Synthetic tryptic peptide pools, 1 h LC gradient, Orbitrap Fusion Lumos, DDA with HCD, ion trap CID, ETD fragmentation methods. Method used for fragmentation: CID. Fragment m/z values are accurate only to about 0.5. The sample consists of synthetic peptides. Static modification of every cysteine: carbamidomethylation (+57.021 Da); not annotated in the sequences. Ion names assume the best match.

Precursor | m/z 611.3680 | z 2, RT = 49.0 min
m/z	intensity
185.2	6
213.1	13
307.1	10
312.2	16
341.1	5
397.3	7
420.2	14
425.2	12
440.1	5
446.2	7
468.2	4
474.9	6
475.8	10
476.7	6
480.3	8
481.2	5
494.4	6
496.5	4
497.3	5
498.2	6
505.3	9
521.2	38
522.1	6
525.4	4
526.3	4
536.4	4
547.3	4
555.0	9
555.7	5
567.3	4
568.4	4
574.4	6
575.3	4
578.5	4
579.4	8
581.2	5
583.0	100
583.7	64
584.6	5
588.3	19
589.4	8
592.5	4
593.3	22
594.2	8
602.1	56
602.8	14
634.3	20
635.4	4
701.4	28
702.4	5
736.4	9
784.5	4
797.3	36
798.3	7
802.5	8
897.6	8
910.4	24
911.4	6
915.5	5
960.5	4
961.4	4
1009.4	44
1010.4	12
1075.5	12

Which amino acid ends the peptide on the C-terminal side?
Lysine, symbol K.

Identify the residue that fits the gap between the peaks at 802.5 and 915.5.
They sit 113.0 apart, and that matches leucine or isoleucine (L/I) (residue mass 113.1).

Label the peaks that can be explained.
a2 = 185.2; b2 = 213.1; y2 = 307.1; b3 = 312.2; a4 = 397.3; y3 = 420.2; b4 = 425.2; y8++ = 505.3; y4 = 521.2; y4 isotope = 522.1; b5 = 588.3; b5 isotope = 589.4; prec-H2O++ = 602.1; y5 = 634.3; y5 isotope = 635.4; b6 = 701.4; b6 isotope = 702.4; b7-H2O = 784.5; y6 = 797.3; y6 isotope = 798.3; b7 = 802.5; b8-H2O = 897.6; y7 = 910.4; y7 isotope = 911.4; b8 = 915.5; y8 = 1009.4; y8 isotope = 1010.4; b9 = 1075.5

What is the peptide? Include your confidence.
VIVLYLTLCK (0.99)

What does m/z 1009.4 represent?
The ion y8 accounts for m/z 1009.4: the last 8 residues (VLYLTLCK), charge 1+.